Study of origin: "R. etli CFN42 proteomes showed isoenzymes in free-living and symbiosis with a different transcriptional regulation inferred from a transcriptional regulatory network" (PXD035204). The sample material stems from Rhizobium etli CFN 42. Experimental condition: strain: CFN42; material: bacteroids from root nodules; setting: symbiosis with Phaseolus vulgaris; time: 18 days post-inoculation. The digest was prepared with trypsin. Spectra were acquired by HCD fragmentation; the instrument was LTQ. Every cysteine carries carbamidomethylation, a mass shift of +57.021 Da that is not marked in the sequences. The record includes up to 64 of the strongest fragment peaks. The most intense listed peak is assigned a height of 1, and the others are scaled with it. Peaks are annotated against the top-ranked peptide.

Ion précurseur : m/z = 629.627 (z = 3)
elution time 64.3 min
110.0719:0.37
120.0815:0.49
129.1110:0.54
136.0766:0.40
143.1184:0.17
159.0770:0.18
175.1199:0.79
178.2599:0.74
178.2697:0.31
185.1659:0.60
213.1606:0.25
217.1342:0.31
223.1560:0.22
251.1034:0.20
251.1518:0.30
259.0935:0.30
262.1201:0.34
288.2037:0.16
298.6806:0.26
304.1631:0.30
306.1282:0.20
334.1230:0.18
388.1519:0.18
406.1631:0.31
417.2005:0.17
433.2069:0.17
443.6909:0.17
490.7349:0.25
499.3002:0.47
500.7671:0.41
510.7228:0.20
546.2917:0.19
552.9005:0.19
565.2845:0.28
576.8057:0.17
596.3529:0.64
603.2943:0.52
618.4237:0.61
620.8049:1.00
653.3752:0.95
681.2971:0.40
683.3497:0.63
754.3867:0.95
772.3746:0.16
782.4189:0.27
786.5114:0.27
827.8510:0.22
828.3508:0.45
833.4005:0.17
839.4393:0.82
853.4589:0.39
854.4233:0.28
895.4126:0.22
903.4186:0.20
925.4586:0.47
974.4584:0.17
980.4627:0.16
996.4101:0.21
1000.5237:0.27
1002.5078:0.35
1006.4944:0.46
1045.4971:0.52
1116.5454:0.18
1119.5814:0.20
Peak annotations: 110.07 (immonium H) | 120.08 (immonium F) | 136.08 (immonium Y) | 175.12 (y1) | 217.13 (a2) | 262.12 (internal FGG) | 298.68 (y5²⁺) | 499.30 (y4) | 596.35 (y5) | 653.38 (y6) | 782.42 (y7) | 839.44 (y8) | 895.41 (y16²⁺) | 1002.51 (y9) | 1116.55 (y10)
Peptide: PFGGHM[Oxidation]QNYGEGPPVQR
Confidence: very strong
Modifications: oxidation on M6; Chemical formula: C82H119N25O25S; Share of listed intensity explained: 30%; Cleavages seen: 9 of 16; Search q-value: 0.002; Protein: Succinate dehydrogenase flavoprotein subunit (sdhA, Q2K3E5); Position in protein: 130-146; Residues the ladder does not order: F2-Q7, P14-Q16